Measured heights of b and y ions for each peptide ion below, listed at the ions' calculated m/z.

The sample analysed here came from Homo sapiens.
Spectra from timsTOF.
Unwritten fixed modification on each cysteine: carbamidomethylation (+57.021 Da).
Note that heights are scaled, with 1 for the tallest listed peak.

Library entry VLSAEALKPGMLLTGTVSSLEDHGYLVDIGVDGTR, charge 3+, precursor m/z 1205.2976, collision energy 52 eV
333.188(1.000) <y3>, 547.283(0.608) <y5>, 571.309(0.917) <b6>, 604.305(0.474) <y6>, 684.393(0.093) <b7>, 701.360(0.629) <y13²⁺>, 717.389(0.505) <y7>, 758.873(0.526) <y14²⁺>,
812.488(0.526) <b8>, 832.416(0.278) <y8>, 909.540(0.505) <b9>, 1044.568(0.485) <y10>, 1146.061(0.516) <y22²⁺>, 1207.632(1.000) <y11>, 1353.176(0.752) <y26²⁺>, 1401.703(0.608) <y27²⁺>,
1401.712(0.546) <y13>

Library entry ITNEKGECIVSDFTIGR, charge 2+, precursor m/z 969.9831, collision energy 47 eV
232.140(0.509) <y2>, 329.182(1.000) <b3>, 593.341(0.472) <y5>, 643.341(0.377) <b6>, 708.367(0.283) <y6>, 772.384(0.264) <b7>, 795.400(0.632) <y7>, 894.468(0.877) <y8>,
1007.552(0.660) <y9>, 1045.498(0.132) <b9>, 1144.567(0.434) <b10>, 1167.583(0.292) <y10>, 1296.625(0.443) <y11>, 1346.626(0.264) <b12>, 1481.742(0.509) <y13>

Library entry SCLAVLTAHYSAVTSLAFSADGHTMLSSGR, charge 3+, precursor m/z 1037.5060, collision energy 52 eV
248.070(0.462) <b2>, 361.154(0.910) <b3>, 432.191(0.814) <b4>, 473.232(0.372) <y9²⁺>, 519.289(0.579) <y5>, 530.746(0.917) <y10²⁺>, 531.260(0.393) <b5>, 602.295(0.517) <b11²⁺>,
644.344(0.483) <b6>, 650.329(0.076) <y6>, 683.314(0.427) <y13²⁺>, 687.348(0.593) <b13²⁺>, 745.391(0.455) <b7>, 751.377(0.276) <y7>, 775.375(0.614) <y15²⁺>, 816.428(0.441) <b8>,
869.415(0.579) <y17²⁺>, 888.436(0.062) <y8>, 918.949(0.483) <y18²⁺>, 945.457(0.303) <y9>, 953.487(0.234) <b9>, 954.468(0.531) <y19²⁺>, 1060.484(0.352) <y10>, 1079.515(0.276) <y21²⁺>,
1131.521(1.000) <y11>, 1148.045(0.642) <y22²⁺>, 1180.571(0.317) <b23²⁺>, 1183.563(0.186) <y23²⁺>, 1218.553(0.414) <y12>, 1234.087(0.634) <y24²⁺>, 1274.620(0.586) <b12>, 1365.622(0.352) <y13>,
1373.688(0.462) <b13>, 1432.224(0.372) <y28²⁺>, 1436.659(0.200) <y14>

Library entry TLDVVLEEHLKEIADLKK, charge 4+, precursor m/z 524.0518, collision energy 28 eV
388.292(0.298) <y3>, 472.792(1.000) <y8²⁺>, 662.385(0.163) <y11²⁺>, 687.440(0.343) <y6>, 726.906(0.371) <y12²⁺>, 783.448(0.528) <y13²⁺>, 832.983(0.185) <y14²⁺>, 944.578(0.315) <y8>

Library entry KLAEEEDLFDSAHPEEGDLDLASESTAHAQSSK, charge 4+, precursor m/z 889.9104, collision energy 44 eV
234.145(0.487) <y2>, 313.223(0.519) <b3>, 321.177(0.157) <y3>, 442.266(0.325) <b4>, 449.235(0.476) <y4>, 458.728(0.618) <y9²⁺>, 464.735(0.728) <b8²⁺>, 520.273(0.555) <y5>,
523.249(0.382) <y10²⁺>, 538.269(0.502) <b9²⁺>, 566.765(0.450) <y11²⁺>, 571.309(0.356) <b5>, 595.782(0.167) <b10²⁺>, 602.284(0.764) <y12²⁺>, 639.298(0.660) <b11²⁺>, 657.331(0.519) <y6>,
658.826(0.534) <y13²⁺>, 700.351(0.382) <b6>, 716.339(0.869) <y14²⁺>, 728.369(0.932) <y7>, 743.346(0.597) <b13²⁺>, 772.881(0.487) <y15²⁺>, 791.873(0.052) <b14²⁺>, 815.378(0.351) <b7>,
829.416(0.791) <y8>, 830.395(0.204) <y16²⁺>, 856.394(0.408) <b15²⁺>, 916.448(0.560) <y9>, 920.915(0.450) <b16²⁺>, 928.462(0.712) <b8>, 949.426(0.487) <b17²⁺>, 987.948(0.272) <y19²⁺>,
1006.940(1.000) <b18²⁺>, 1036.474(0.340) <y20²⁺>, 1045.491(0.372) <y10>, 1063.482(0.461) <b19²⁺>, 1075.531(0.293) <b9>, 1120.995(0.633) <b20²⁺>, 1132.523(0.456) <y11>, 1140.522(0.361) <y22²⁺>,
1177.537(0.257) <b21²⁺>, 1190.558(0.283) <b10>, 1203.560(0.351) <y12>, 1213.056(0.283) <b22²⁺>, 1256.572(0.414) <b23²⁺>, 1277.590(0.215) <b11>, 1348.627(0.665) <b12>, 1431.671(0.079) <y14>,
1485.686(0.215) <b13>, 1544.755(0.115) <y15>